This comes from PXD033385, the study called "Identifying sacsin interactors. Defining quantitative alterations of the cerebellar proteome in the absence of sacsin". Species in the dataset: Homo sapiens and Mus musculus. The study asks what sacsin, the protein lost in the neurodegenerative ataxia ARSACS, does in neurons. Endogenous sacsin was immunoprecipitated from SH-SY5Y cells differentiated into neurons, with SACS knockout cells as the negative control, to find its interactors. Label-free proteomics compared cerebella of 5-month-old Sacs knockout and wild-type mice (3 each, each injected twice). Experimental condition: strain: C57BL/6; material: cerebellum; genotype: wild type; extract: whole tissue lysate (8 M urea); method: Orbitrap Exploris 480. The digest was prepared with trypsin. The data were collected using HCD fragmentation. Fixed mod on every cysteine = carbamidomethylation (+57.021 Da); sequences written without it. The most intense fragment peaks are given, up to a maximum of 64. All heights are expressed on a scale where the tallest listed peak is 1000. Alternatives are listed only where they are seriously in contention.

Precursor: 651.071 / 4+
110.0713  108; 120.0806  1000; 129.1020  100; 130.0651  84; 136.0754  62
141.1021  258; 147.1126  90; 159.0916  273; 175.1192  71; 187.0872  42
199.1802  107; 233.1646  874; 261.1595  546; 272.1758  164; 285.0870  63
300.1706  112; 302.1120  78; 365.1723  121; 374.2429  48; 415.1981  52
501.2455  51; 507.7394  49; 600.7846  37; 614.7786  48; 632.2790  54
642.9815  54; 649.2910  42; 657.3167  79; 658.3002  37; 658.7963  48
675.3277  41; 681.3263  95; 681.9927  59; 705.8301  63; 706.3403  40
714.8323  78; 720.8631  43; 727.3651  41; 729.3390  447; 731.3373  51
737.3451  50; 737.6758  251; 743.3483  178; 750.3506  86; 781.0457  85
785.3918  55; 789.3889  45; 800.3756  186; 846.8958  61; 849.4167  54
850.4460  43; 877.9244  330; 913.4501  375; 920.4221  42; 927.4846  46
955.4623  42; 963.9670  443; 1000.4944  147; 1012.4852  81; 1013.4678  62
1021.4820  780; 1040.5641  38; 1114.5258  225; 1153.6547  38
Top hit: FLIWDTAGQERFHSLAPMYYR, firm, 99%
Modified residues: none
Matched intensity: 77%
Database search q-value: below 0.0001
Stretches of unproven order: F1-L2, T6-A7, R11-H13
Ions assigned:
120.0806 imm F
233.1646 a2
1021.4820 y17++
261.1595 b2
729.3390 y5
963.9670 y16++
913.4501 y7
877.9244 y14++
159.0916 imm W
1114.5258 y18++
800.3756 y6
743.3483 y18+++
272.1758 int(IW-CO)
1000.4944 y8
365.1723 y5++
300.1706 int(IW)
110.0713 imm H
681.3263 y17+++
781.0457 y19+++
1012.4852 y17-H2O++
302.1120 int(WD)
175.1192 y1
136.0754 imm Y
785.3918 y12++
849.4167 y13++
632.2790 y4
642.9815 y16+++
415.1981 int(IWD)
501.2455 y3
374.2429 b3
720.8631 y11++
955.4623 y16-NH3++